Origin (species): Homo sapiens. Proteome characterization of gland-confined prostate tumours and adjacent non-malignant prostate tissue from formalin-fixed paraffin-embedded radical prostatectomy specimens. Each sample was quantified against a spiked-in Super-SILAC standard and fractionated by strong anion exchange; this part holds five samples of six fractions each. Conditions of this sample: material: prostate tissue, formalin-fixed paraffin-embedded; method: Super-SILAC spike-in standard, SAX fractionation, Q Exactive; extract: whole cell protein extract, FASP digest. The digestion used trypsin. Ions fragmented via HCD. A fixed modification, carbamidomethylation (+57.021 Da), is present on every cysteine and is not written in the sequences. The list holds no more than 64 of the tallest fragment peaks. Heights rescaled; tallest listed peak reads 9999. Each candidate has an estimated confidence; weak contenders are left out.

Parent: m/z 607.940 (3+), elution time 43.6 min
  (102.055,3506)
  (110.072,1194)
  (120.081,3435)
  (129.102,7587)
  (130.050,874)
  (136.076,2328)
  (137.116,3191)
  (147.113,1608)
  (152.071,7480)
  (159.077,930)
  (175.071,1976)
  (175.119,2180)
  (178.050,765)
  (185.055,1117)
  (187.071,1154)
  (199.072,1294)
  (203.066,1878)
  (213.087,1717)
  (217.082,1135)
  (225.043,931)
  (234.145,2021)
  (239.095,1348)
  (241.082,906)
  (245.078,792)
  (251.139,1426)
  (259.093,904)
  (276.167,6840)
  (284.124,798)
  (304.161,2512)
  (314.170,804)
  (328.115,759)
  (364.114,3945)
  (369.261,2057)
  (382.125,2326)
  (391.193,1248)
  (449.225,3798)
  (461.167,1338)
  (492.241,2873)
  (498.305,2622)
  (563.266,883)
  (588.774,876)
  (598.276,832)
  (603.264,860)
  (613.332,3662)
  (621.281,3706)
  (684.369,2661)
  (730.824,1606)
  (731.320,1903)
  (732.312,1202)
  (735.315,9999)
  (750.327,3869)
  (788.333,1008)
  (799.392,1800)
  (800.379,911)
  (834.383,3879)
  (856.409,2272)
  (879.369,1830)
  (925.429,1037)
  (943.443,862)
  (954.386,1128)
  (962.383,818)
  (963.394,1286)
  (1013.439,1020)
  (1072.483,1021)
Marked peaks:
| m/z | ion |
|---|---|
| 102.055 | imm. E |
| 120.081 | b2-NH3++ |
| 175.119 | y1 |
| 276.167 | y2 |
| 369.261 | b3 |
| 391.193 | y3 |
| 492.241 | y4 |
| 498.305 | b4 |
| 603.264 | y5-H2O |
| 613.332 | b5 |
| 621.281 | y5 |
| 684.369 | b6 |
| 732.312 | y6-H2O |
| 750.327 | y6 |
| 799.392 | b7 |
| 856.409 | b8 |
| 879.369 | y7 |
| 925.429 | b9-H2O |
| 943.443 | b9 |
| 1072.483 | b10 |
Candidate peptides:
* RVIEN[Deamidated]ADGSEEETDTR (near certain)
Chemical formula: C71H116N22O34
Theoretical neutral mass: 1820.8024 Da
Matched intensity: 36%
Bonds covered: 13 of 15
Organism: Homo sapiens